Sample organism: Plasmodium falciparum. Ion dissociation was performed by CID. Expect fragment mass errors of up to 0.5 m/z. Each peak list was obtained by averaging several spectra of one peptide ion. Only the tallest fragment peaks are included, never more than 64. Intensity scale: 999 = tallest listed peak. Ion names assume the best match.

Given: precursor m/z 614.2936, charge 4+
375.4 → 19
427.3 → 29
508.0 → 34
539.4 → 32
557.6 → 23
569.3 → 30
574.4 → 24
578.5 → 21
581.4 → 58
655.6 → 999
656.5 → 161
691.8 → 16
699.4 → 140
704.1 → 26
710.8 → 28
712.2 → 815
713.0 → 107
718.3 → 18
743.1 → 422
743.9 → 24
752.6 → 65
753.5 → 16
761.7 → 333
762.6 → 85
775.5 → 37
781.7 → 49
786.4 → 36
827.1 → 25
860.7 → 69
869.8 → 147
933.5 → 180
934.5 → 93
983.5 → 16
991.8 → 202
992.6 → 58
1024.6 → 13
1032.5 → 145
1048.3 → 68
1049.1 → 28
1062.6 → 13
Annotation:
655.6 → y11++
712.2 → y12++ +L
761.7 → y13++ +V
869.8 → y15++ +SE
991.8 → y17++ +DE
1048.3 → y18++ +I
743.1 → y19+++ +M
933.5 → b8
1032.5 → b9 +V
786.4 → b7-H2O
699.4 → b6-H2O or y18+++
934.5 → b8 isotope
Best candidate: IDMIDESEVLTIADEMHHIDK
ID confidence: fairly confident, 90%
Modifications: none | Explained intensity: 76% | Bond coverage: 7 of 20 | Protein match: Pyridoxal 5'-phosphate synthase subunit Pdx1 (pdx1, C6KT50) | Position in protein: 100-120 | Species: Plasmodium falciparum | Residues the ladder does not order: I1-D2, D5-E6, S7-E8, T11-K21